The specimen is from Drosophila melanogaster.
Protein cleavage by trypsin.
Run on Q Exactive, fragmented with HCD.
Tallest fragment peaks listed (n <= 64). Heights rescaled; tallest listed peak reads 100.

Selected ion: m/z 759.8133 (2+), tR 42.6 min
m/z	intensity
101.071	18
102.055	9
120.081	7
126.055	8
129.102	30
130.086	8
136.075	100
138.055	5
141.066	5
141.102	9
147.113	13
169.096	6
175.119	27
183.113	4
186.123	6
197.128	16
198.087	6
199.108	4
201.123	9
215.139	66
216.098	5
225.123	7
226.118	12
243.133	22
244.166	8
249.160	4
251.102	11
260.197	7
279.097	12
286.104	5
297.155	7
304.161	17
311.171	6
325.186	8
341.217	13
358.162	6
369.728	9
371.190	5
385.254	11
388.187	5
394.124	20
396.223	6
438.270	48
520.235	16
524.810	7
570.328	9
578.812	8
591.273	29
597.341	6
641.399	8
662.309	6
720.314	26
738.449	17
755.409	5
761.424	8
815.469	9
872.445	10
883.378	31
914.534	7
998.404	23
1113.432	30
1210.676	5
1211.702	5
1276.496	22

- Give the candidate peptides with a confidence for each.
  ELYDDYEASEER (confidence 99%)

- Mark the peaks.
  102.055 = a1, 136.075 = immonium Y, 175.119 = y1, 215.139 = a2, 225.123 = b2-H2O, 243.133 = b2, 251.102 = int. YD-CO, 279.097 = int. YD, 304.161 = y2, 388.187 = b3-H2O, 394.124 = int. YDD, 520.235 = y4, 591.273 = y5, 720.314 = y6, 883.378 = y7, 998.404 = y8, 1113.432 = y9, 1276.496 = y10

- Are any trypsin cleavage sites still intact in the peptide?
  None present.